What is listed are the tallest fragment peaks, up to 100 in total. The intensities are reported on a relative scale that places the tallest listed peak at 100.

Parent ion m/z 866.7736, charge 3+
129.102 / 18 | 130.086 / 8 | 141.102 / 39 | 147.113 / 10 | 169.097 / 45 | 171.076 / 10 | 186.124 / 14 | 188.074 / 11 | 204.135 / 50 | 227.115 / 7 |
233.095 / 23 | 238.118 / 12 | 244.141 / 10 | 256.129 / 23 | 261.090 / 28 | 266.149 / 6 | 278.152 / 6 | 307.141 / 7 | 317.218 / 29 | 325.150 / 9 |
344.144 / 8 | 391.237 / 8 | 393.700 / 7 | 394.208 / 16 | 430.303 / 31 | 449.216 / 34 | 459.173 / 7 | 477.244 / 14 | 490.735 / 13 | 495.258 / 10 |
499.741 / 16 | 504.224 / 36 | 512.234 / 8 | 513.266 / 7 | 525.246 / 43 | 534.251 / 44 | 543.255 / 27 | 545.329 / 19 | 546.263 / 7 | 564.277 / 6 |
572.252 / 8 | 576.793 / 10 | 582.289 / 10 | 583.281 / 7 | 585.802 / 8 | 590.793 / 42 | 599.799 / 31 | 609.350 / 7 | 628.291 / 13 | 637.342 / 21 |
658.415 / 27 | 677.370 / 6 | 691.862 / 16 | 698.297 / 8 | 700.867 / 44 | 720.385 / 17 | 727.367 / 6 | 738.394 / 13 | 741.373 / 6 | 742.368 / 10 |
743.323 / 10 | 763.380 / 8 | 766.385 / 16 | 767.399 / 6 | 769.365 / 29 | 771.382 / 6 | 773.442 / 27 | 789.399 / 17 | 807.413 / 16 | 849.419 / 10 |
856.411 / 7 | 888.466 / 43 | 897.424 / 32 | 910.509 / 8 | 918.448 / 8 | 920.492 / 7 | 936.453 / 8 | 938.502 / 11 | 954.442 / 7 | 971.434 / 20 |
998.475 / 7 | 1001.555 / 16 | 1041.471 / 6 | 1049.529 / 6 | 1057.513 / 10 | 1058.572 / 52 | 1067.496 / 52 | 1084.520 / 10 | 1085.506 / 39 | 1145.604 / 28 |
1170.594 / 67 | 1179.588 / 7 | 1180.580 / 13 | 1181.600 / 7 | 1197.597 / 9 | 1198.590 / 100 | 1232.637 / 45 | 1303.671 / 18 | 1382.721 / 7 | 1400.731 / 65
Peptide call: MESRPPAQTSLPASSGLDDLDLLGK - 99%
Mods: none
Chemical formula: C110H184N30O40S
Theoretical neutral mass: 2597.3007 Da
Error: -0.7 ppm
Explained intensity: 74%
Organism: Homo sapiens
Neutral mass: 2597.299 Da
Assigned peaks: 129.102 -> y(1)-H2O | 130.086 -> y(1)-NH3 | 141.102 -> internal-PA-CO | 147.113 -> y(1) | 169.097 -> internal-PA | 186.124 -> y(2)-H2O | 204.135 -> y(2) | 233.095 -> a(2) | 238.118 -> internal-PAS-H2O | 244.141 -> internal-SR | 256.129 -> internal-PAS | 261.090 -> b(2) | 266.149 -> internal-PPA | 317.218 -> y(3) | 344.144 -> internal-LDD | 394.208 -> internal-PPAQ | 430.303 -> y(4) | 449.216 -> b(8) 2+ | 459.173 -> internal-DDLD | 490.735 -> b(9)-H2O 2+ | 495.258 -> internal-PPAQT | 499.741 -> b(9) 2+ | 504.224 -> b(4) | 513.266 -> internal-PASSGL | 534.251 -> b(10)-H2O 2+ | 543.255 -> b(10) 2+ | 545.329 -> y(5) | 582.289 -> internal-PPAQTS | 590.793 -> b(11)-H2O 2+ | 599.799 -> b(11) 2+ | 658.415 -> y(6) | 691.862 -> y(14)-H2O 2+ | 700.867 -> y(14) 2+ | 741.373 -> a(7) | 769.365 -> b(7) | 773.442 -> y(7) | 888.466 -> y(8) | 897.424 -> b(8) | 998.475 -> b(9) | 1001.555 -> y(9) | 1057.513 -> a(10) | 1058.572 -> y(10) | 1067.496 -> b(10)-H2O | 1085.506 -> b(10) | 1145.604 -> y(11) | 1170.594 -> a(11) | 1180.580 -> b(11)-H2O | 1198.590 -> b(11) | 1232.637 -> y(12) | 1303.671 -> y(13) | 1382.721 -> y(14)-H2O | 1400.731 -> y(14)

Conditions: The sample was prepared from Homo sapiens. Which fragmentation method? HCD.